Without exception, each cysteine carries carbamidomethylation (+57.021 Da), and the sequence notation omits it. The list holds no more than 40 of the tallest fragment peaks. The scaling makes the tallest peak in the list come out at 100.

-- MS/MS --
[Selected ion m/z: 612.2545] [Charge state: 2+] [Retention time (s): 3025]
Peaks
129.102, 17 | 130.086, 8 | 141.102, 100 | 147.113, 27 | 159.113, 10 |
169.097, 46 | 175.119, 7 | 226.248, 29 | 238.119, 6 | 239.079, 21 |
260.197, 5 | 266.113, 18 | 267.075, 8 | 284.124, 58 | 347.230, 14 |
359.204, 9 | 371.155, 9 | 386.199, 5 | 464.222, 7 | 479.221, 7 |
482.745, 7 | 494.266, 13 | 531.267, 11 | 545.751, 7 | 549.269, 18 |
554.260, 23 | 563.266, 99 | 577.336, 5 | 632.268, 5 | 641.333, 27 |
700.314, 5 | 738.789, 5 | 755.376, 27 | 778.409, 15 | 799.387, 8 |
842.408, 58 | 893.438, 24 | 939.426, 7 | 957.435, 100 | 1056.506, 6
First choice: S(ph)VDSNFM(ox)SIK
Match confidence: 99%
Other candidates: none found
Modifications: phosphorylation on S1 and oxidation on M7; Intensity explained: 69%; Cleavages seen: 9 of 9; Precursor neutral mass: 1222.494 Da; Residues the ladder does not order: none
Peak identities:
| m/z | ion |
|---|---|
| 129.102 | y1-H2O |
| 130.086 | y1-NH3 |
| 147.113 | y1 |
| 169.097 | b2-H3PO4 |
| 239.079 | a2 |
| 260.197 | y2 |
| 267.075 | b2 |
| 284.124 | b3-H3PO4 |
| 347.230 | y3 |
| 371.155 | b4-H3PO4 |
| 479.221 | y8²⁺ |
| 494.266 | y4 |
| 563.266 | precursor-H3PO4²⁺ |
| 577.336 | y5-CH4SO |
| 632.268 | b6-H3PO4 |
| 641.333 | y5 |
| 755.376 | y6 |
| 778.409 | y7-CH4SO |
| 842.408 | y7 |
| 893.438 | y8-CH4SO |
| 939.426 | y8-H2O |
| 957.435 | y8 |
| 1056.506 | y9 |

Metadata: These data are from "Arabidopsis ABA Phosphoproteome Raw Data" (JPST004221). Material from Arabidopsis thaliana was analysed. Experimental condition: strain: Col-0; genotype: wild type; material: shoot; treatment: abscisic acid (ABA); dose: 50 µM; time: 90 min; extract: phosphopeptide enrichment (HAMMOC). Proteins were digested with trypsin. Acquisition: HCD on Q Exactive.